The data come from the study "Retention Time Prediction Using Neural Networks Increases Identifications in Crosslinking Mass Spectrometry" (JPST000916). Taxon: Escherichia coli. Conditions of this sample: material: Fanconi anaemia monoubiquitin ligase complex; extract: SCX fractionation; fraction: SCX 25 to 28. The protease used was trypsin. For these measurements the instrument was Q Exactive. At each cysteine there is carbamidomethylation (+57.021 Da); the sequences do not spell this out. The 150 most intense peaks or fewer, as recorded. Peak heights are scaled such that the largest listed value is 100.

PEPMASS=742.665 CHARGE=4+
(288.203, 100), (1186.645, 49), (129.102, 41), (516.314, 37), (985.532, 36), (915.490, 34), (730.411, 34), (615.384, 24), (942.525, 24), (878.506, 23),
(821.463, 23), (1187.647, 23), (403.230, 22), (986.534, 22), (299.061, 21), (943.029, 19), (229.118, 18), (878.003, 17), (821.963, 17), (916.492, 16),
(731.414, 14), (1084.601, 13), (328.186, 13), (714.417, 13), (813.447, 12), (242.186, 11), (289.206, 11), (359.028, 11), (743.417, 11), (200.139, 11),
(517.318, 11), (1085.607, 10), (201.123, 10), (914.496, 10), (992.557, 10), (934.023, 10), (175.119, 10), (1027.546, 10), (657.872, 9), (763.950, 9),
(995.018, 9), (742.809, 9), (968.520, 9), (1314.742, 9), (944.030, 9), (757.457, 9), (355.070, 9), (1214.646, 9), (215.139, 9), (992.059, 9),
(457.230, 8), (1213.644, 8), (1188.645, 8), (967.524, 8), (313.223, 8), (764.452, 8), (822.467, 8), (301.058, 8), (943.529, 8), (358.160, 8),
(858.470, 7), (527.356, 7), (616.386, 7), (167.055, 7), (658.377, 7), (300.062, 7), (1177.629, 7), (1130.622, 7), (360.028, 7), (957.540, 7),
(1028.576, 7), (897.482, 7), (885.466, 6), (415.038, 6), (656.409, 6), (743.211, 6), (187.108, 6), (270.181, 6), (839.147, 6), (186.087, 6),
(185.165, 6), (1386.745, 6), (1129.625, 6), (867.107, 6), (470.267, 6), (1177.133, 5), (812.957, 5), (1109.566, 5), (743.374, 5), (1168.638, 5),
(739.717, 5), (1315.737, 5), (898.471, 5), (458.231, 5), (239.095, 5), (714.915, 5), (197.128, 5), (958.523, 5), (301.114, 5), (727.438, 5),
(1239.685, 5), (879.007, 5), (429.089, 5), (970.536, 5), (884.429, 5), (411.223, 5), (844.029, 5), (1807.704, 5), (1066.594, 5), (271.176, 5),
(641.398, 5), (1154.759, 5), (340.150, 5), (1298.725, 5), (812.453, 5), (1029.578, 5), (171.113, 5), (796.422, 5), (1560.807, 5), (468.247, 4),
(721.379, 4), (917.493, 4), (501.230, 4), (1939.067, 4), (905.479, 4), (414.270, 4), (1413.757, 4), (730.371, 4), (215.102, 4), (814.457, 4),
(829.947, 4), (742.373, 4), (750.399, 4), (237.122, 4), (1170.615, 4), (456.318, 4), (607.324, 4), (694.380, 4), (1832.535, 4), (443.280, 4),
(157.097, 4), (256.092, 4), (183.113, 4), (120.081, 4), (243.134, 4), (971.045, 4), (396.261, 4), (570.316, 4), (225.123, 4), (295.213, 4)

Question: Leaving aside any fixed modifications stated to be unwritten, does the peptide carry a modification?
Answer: The answer is no.

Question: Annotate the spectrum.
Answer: y1 +R = 175.119, y2 +I = 288.203, y3 +D = 403.230, y4 +I = 516.314, y5 +V = 615.384, y6 +D = 730.411, y7 +Q = 858.470, y8 +G = 915.490, y9 +L = 1028.576, y10 +T = 1129.625, y11 +G = 1186.645, y12 +K = 1314.742, y12^2+ = 657.872, y13^2+ +L = 714.417, y14^2+ +V = 763.950, y15^2+ +D = 821.463, y16^2+ +L = 878.003, y17^2+ +E = 942.525, y18^2+ +V = 992.059, b2 +AK = 200.139, b3 +L = 313.223, b4 +T = 414.270, b5 +L = 527.356, b6 +N = 641.398, b8 +GD = 813.447, b9 +T = 914.496, b10 +A = 985.532, b11 +V = 1084.601, b12 +E = 1213.644, b12^2+ = 607.324, b14^2+ +LD = 721.379, b19^2+ = 970.536, b23^2+ = 1177.133, y2-17 = 271.176, y8-17 = 898.471, y11-18 = 1168.638, y15-18^2+ = 812.453, y15-17^2+ = 812.957, b2-17 = 183.113, b3-18 = 295.213, b4-18 = 396.261, b8-17 = 796.422, b10-18 = 967.524, b11-18 = 1066.594, a10 = 957.540, internal AV = 171.113, internal GQ = 186.087, internal DV-28 = 187.108, internal LT-18 = 197.128, internal VE-28 = 201.123, internal DV = 215.102, internal LT = 215.139, internal EL-18 = 225.123, internal VE = 229.118, internal KL = 242.186, internal EL = 243.134, internal GQD = 301.114, internal LDV = 328.186, internal ELD-18 = 340.150, internal ELD = 358.160, internal KLTL = 456.318, internal VELD = 457.230, y2 M+1 = 289.206, internal VELD M+1 = 458.231, y4 M+1 = 517.318, y5 M+1 = 616.386, y12^2+ M+1 = 658.377, y13^2+ M+1 = 714.915, y6 M+1 = 731.414, y14^2+ M+1 = 764.452, b8 M+1 = 814.457, y15^2+ M+1 = 821.963, y15^2+ M+2 = 822.467, y16^2+ M+1 = 878.506, y16^2+ M+2 = 879.007, y8 M+1 = 916.492, y8 M+2 = 917.493, y17^2+ M+1 = 943.029, y17^2+ M+2 = 943.529, y17^2+ M+3 = 944.030, b10-18 M+1 = 968.520, b19^2+ M+1 = 971.045, b10 M+1 = 986.534, y18^2+ M+1 = 992.557, y9 M+1 = 1029.578, b11 M+1 = 1085.607, y10 M+1 = 1130.622, b23^2+ M+1 = 1177.629, y11 M+1 = 1187.647, y11 M+2 = 1188.645, b12 M+1 = 1214.646, y12 M+1 = 1315.737

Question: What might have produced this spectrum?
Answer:
* AKLTLNGDTAVELDVLKGTLGQDVIDIR - 98%

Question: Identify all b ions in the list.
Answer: b2, b3, b4, b5, b6, b8, b9, b10, b11, b12, b14, b19 and b23.

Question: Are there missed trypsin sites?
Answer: 2 altogether: after K2 and K17.

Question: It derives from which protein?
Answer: Citrate synthase (gltA, P0ABH7), residues 6 to 33.